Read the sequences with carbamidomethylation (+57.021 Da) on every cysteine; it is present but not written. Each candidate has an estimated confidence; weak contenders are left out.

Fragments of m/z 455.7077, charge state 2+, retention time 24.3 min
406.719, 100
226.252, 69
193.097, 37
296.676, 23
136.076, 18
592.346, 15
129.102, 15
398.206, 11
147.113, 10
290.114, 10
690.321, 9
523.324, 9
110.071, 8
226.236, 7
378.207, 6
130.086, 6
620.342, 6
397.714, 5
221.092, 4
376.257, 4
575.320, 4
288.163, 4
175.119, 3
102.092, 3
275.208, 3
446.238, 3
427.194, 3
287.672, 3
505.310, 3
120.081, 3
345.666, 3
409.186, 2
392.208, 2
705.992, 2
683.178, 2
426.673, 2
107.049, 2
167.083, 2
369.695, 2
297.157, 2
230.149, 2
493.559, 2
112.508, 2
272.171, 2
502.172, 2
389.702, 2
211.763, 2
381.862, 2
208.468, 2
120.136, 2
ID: GYS[Phospho]FTKK 99%
Formula: C39H60N9O14P | Error: +1.2 ppm | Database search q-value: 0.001
Fragment matches: 120.081 is imm(F) | 129.102 is y1-H2O | 130.086 is y1-NH3 | 136.076 is imm(Y) | 147.113 is y1 | 193.097 is a2 | 221.092 is b2 | 230.149 is int. TK | 275.208 is y2 | 290.114 is b3-H3PO4 | 296.676 is y5-H3PO4++ | 345.666 is y5++ | 376.257 is y3 | 378.207 is y6-H3PO4++ | 406.719 is p-H3PO4++ | 427.194 is y6++ | 505.310 is y4-H2O | 523.324 is y4 | 592.346 is y5-H3PO4 | 690.321 is y5

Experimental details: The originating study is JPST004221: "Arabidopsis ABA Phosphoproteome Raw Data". Sample organism: Arabidopsis thaliana. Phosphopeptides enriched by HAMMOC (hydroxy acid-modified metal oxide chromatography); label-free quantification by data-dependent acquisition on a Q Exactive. Sample conditions: strain: Col-0; genotype: wild type; material: shoot; treatment: abscisic acid (ABA); dose: 50 µM; time: 90 min; extract: phosphopeptide enrichment (HAMMOC). The proteins were cleaved with trypsin. Mass spectrometer: Q Exactive. Fragmentation method: HCD.